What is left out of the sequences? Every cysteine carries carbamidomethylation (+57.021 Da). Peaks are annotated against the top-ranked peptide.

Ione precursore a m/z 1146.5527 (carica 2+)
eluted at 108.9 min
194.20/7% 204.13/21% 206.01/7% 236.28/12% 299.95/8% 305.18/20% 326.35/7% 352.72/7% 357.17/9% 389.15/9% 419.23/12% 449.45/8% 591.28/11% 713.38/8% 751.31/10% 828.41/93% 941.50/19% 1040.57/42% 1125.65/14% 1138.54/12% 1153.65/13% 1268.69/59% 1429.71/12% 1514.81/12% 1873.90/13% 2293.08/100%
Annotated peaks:
  204.13 y(2) +GK
  305.18 y(3) +T
  419.23 y(4) +N
  591.28 y(6) +GD
  751.31 y(7) +C
  713.38 b(7)
  828.41 b(8) +D
  941.50 b(9) +I
  1040.57 b(10) +V
  1153.65 b(11) +L
  1268.69 b(12) +D
  1873.90 b(17)
  357.17 internal AEGV
  389.15 internal LDC
Peptide: RISAEGVDIVLDCLCGDNTGK [0.99]
Modifications: only the fixed ones | Chemical formula: C93H158N28O35S2 | Theoretical neutral mass: 2291.0886 Da | Error: +1.0 ppm | Matched intensity: 62% | Bond coverage: 11 of 20 | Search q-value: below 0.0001 | Protein: Vesicle amine transport 1-like (Vat1l, M0R3N4) | Protein positions: 239-259

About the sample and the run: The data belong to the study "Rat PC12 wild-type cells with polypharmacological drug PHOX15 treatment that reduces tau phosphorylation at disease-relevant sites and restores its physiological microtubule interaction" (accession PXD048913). The sample material stems from Rattus norvegicus. The protease here was trypsin. MS/MS acquired on Q Exactive.